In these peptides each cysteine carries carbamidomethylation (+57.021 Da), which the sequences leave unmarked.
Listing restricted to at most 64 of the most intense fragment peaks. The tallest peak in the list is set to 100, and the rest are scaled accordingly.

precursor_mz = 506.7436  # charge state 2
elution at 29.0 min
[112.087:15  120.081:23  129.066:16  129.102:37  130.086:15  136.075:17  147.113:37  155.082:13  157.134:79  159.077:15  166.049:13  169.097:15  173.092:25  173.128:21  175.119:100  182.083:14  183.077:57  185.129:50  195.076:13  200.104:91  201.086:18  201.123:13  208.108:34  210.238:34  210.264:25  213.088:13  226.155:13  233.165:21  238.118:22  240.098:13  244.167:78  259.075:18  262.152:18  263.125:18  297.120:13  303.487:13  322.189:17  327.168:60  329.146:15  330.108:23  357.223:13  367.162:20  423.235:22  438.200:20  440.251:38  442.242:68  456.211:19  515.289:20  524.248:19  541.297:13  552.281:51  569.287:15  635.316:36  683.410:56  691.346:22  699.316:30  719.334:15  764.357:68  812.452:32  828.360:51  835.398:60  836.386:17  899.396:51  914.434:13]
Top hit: LAEM[Oxidation]ETFR (firm)
Elemental formula: C43H69N11O15S
Monoisotopic mass: 1011.4695 Da
Precursor error: +3.1 ppm
Intensity explained: 34%
Bonds covered: 7 of 7
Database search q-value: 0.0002
Source protein: Ceramide transfer protein (CERT1, Q9Y5P4)
Residues: 161-168
Measured neutral mass: 1011.473 Da
Residues the ladder does not order: none
Explained peaks: 175.119: y1, 322.189: y2, 423.235: y3, 552.281: y4, 699.316: y5, 828.360: y6, 899.396: y7, 185.129: b2, 635.316: y5-CH4SO, 764.357: y6-CH4SO, 835.398: y7-CH4SO, 157.134: a2, 112.087: imm. R-NH3, 120.081: imm. F

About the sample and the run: The sample derives from Homo sapiens. Protease used: trypsin. Instrument: LTQ Orbitrap, HCD.